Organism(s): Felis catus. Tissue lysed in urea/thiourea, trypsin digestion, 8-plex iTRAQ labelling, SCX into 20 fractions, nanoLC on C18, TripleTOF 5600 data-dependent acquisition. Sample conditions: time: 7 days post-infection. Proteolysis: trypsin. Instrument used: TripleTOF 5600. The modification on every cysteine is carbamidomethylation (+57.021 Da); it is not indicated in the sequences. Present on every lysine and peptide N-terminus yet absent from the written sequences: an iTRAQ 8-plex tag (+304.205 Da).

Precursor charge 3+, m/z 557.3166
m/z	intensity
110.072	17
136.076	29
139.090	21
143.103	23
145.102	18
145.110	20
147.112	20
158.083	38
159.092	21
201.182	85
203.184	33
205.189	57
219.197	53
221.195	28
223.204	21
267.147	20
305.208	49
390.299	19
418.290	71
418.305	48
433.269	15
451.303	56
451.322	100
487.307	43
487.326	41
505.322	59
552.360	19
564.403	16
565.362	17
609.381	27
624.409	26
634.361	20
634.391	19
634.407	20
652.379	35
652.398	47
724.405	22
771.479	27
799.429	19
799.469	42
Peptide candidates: {"LSFFFDGTK": 0.99}
Modified residues: only the fixed ones
Chemical formula: C66[13C]14H120N16[15N]2O20
Calculated mass: 1668.9337 Da
Matched intensity: 40%
Taxon: Felis catus
Precursor neutral mass: 1668.928 Da
Residues whose order the peaks leave open: none
Annotation: 305.208 tag ion, 390.299 a(1)+, 418.290 b(1)+, 451.322 y(1)+, 487.307 b(2)-H2O+, 505.322 b(2)+, 552.360 y(2)+, 609.381 y(3)+, 624.409 a(3)+, 634.391 b(3)-H2O+, 652.398 b(3)+, 724.405 y(4)+, 799.469 b(4)+